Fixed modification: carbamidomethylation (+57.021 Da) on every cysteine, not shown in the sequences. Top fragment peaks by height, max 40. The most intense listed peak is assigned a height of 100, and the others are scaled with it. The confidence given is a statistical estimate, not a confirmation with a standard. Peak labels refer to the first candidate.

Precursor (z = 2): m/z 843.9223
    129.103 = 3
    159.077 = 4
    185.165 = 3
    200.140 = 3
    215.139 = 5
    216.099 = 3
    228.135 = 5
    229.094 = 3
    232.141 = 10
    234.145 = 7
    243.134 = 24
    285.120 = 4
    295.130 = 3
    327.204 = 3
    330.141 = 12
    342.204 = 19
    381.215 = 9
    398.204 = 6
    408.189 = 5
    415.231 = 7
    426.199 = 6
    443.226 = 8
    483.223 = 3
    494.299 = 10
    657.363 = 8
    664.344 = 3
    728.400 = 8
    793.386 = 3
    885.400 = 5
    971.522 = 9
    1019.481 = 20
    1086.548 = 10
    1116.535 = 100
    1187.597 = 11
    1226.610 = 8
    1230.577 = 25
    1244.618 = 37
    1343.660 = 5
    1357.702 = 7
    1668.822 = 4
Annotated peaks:
- y2, 234.145
- y3, 381.215
- y4, 494.299
- y5, 657.363
- y6, 728.400
- y9, 971.522
- y10, 1086.548
- y11, 1187.597
- y12, 1244.618
- y13, 1357.702
- b2, 159.077
- b3, 216.099
- b4, 330.141
- b5, 443.226
- y1-H2O, 129.103
- y12-H2O, 1226.610
- b5-NH3, 426.199
- b6-NH3, 483.223
- a5, 415.231
- int. GGN, 229.094
Match: TGGNLGTDGSVAYLFSK
Estimated probability: 99%
Modified residues: none
Error: +2.4 ppm
Matched intensity: 40%
Bond coverage: 12 of 16
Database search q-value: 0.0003
Neutral mass: 1685.830 Da
Residues whose order the peaks leave open: T1-G2, G9-V11, S16-K17

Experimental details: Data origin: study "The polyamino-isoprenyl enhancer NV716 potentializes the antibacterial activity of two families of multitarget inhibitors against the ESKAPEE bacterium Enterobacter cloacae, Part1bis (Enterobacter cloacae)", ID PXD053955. organism=Enterobacter cloacae. Recorded for this sample: strain: ATCC 23355; material: cell lysate; extract: streptavidin enrichment of click-labelled proteins. The sample was digested using trypsin. The instrument was Q Exactive Plus. Peaks come from MaxQuant's processed lists, in which most multiply charged fragments are given as 1+.